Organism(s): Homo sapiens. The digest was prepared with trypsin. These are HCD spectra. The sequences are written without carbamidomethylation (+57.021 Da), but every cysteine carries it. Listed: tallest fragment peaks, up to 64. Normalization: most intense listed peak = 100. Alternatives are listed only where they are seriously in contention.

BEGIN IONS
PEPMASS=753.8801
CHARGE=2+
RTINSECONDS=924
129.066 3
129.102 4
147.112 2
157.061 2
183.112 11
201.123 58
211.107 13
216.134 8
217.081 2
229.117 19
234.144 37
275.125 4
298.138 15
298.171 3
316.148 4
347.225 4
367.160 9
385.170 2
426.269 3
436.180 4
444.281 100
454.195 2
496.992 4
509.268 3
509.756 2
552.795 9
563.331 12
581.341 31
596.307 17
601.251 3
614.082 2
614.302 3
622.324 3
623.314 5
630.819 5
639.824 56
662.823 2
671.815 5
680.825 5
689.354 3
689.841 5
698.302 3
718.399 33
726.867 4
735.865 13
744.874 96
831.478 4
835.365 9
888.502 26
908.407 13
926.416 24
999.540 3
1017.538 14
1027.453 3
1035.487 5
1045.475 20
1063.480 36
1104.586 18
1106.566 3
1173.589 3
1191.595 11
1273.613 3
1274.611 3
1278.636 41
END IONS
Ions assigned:
- y4, 444.281
- precursor-H2O++, 744.874
- a2, 201.123
- y12++, 639.824
- y12, 1278.636
- y2, 234.144
- b10, 1063.480
- y6, 718.399
- y5, 581.341
- y8, 888.502
- b9, 926.416
- b10-H2O, 1045.475
- b2, 229.117
- y10, 1104.586
- y11++, 596.307
- b3-H2O, 298.138
- y9, 1017.538
- b9-H2O, 908.407
- b2-H2O, 211.107
- y5-H2O, 563.331
- y11, 1191.595
- y10++, 552.795
- y2-H2O, 216.134
- y12-H2O++, 630.819
- b13-H2O++, 671.815
- a10, 1035.487
- b13++, 680.825
- y1-H2O, 129.102
- y7, 831.478
- int(HH), 275.125
- y3, 347.225
- b3, 316.148
- b12 isotope, 1274.611
- y11-H2O, 1173.589
- b6-H2O, 601.251
- y9++, 509.268
- y13++, 689.354
- b12, 1273.613
- y9-H2O, 999.540
- y4-H2O, 426.269
- b4-H2O, 385.170
- y1, 147.112
- int(SE), 217.081
Best hit: EVSSSEGIHHPISK, very strong, 99%
Modified residues: none | Molecular formula: C64H103N19O23 | Species: Homo sapiens | Residues the ladder does not order: none